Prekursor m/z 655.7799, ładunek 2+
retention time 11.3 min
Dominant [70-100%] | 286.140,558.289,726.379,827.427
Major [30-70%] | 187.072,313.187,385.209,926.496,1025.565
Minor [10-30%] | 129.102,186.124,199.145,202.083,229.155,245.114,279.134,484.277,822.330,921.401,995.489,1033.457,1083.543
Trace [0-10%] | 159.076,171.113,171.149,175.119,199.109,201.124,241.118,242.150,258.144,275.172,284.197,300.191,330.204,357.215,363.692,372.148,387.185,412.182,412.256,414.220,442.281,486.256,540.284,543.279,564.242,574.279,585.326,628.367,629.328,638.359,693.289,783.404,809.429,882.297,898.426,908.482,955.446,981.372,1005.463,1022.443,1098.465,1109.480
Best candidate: SNSTVEEMEER
Confidence in the match: 0.90
Lower-ranked matches: none in contention
PTMs: none
Molecular formula: C50H83N15O24S
Theoretical neutral mass: 1309.5456 Da
Error: -0.3 ppm
Bonds covered: 7 of 10
Measured neutral mass: 1309.545 Da
Specificity: one end was not made by the enzyme
Order taken from the database: S1-N2, M8-E10
Interpreted peaks: [(822.330, "y_6"), (921.401, "y_7"), (202.083, "b_2"), (1109.480, "y_9"), (693.289, "y_5"), (1022.443, "y_8"), (175.119, "y_1"), (564.242, "y_4"), (372.148, "b_4-H2O")]

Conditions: Sample conditions: organism: Desulfofundulus kuznetsovii; strain: TPOSR; material: cells; genotype: wild type; treatment: electron donor: butanol; dose: 5 mM; medium: sulfate basal medium with cobalt and vitamin B12; time: mid-exponential phase; setting: 55 °C. Protease for the digest: trypsin. The instrument in this experiment was Orbitrap Exploris 480; ions were fragmented by HCD.